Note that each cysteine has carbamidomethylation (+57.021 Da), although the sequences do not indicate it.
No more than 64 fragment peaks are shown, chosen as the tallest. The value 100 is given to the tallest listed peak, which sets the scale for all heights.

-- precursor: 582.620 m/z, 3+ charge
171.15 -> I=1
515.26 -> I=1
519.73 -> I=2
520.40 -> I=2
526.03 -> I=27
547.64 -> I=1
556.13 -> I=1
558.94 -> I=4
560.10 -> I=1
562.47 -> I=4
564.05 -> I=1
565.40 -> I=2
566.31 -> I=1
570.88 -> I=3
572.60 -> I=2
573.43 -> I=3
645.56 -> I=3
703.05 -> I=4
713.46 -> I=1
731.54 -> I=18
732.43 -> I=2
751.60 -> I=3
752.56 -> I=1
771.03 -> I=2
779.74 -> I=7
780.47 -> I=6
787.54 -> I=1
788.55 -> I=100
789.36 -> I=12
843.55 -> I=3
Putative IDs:
1) AVNGDCTTTIVVGHSSK - 90%
Calculated mass: 1744.8414 Da
Share of listed intensity explained: 69%
Cleavages seen: 5 of 16
Neutral mass: 1744.838 Da
Order taken from the database: A1-V2, T7-K17
Assigned peaks: {"y11++": 565.40, "y12++": 645.56, "y13++": 703.05, "y14++": 731.54, "y15++": 788.55, "y15+++": 526.03}

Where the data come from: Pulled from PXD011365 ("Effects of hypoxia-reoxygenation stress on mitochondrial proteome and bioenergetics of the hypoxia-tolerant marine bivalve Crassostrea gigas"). The biological source of the sample is Magallana gigas. Sample conditions: material: gill mitochondria; extract: phosphoprotein-enriched mitochondrial proteins. Digestion of the proteins employed trypsin. Expect fragment mass errors of up to 0.5 m/z.